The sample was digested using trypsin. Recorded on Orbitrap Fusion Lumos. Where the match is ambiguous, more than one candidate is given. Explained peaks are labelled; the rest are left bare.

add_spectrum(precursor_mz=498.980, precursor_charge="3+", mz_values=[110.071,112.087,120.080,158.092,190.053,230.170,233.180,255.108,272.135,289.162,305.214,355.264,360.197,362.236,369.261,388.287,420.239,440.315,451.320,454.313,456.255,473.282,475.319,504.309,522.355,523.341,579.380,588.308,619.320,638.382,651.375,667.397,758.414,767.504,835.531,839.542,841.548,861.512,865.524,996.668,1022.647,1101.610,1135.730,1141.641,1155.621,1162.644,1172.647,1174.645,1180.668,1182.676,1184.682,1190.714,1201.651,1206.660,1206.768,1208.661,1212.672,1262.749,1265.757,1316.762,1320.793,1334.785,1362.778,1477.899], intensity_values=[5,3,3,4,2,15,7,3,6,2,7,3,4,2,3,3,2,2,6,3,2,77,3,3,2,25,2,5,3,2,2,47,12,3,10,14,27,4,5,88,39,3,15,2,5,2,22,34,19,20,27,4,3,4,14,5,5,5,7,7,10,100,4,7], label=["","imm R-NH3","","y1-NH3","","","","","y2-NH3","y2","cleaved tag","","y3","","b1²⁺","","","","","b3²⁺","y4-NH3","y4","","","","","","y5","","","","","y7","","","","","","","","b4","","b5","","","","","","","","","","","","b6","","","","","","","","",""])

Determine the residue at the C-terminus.
Arginine (R)

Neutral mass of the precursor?
1493.918 Da, i.e. (m/z − 1.00728) × 3.

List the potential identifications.
#1 (+304.21)-K(+304.21)GIDLANR, 99%

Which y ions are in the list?
y2, y3, y4, y5 and y7.

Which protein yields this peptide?
Titin (Ttn, A2ASS6), residues 31272 to 31279.